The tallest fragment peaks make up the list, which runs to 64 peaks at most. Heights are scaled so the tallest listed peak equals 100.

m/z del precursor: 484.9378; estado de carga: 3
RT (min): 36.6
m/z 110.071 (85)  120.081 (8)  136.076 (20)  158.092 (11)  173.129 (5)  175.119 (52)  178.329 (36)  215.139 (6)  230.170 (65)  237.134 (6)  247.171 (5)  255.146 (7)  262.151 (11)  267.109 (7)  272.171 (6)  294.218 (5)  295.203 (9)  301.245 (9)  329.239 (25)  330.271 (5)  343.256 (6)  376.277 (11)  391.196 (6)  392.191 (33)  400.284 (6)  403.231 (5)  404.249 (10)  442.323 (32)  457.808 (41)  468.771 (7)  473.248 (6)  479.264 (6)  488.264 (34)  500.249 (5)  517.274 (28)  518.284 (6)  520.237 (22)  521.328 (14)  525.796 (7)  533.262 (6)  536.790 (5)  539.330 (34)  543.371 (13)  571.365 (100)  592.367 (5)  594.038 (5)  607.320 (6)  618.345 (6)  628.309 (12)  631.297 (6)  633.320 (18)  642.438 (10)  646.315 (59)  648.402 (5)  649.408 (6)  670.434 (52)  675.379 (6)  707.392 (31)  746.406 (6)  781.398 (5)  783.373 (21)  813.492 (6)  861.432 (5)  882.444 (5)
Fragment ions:
| m/z | ion |
|---|---|
| 175.119 | y1 +R |
| 403.231 | y3 +LD |
| 517.274 | y4 +N |
| 646.315 | y5 +E |
| 783.373 | y6 +H |
| 392.191 | y6++ |
| 882.444 | y7 +V |
| 329.239 | b1 +(tmt)-V |
| 442.323 | b2 +L |
| 571.365 | b3 +E |
| 670.434 | b4 +V |
| 404.249 | b5++ +H |
| 468.771 | b6++ +E |
| 525.796 | b7++ +N |
| 158.092 | y1-NH3 |
| 500.249 | y4-NH3 |
| 628.309 | y5-H2O |
| 301.245 | a1 |
| 543.371 | a3 |
| 642.438 | a4 |
| 479.264 | parent-NH3+++ |
| 237.134 | int. VH |
| 267.109 | int. HE |
| 110.071 | imm. H |
| 230.170 | cleaved tag |
First choice: (tmt)-VLEVHENLDR (prob. 99%)
Modified residues: a TMT 6/10/11-plex tag on the N-terminus
Formula: C60[13C]4H106N17[15N]O20
Calculated monoisotopic mass: 1451.7935 Da
Error: -1.3 ppm
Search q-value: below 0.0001
Taxon: Homo sapiens
Observed mass: 1451.792 Da
Order taken from the database: L8-D9

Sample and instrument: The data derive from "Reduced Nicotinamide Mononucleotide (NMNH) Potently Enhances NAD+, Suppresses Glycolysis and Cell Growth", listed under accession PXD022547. The biological source of the sample is Homo sapiens. Protease used: trypsin. Fragmentation by HCD; spectra measured on Orbitrap Fusion Lumos.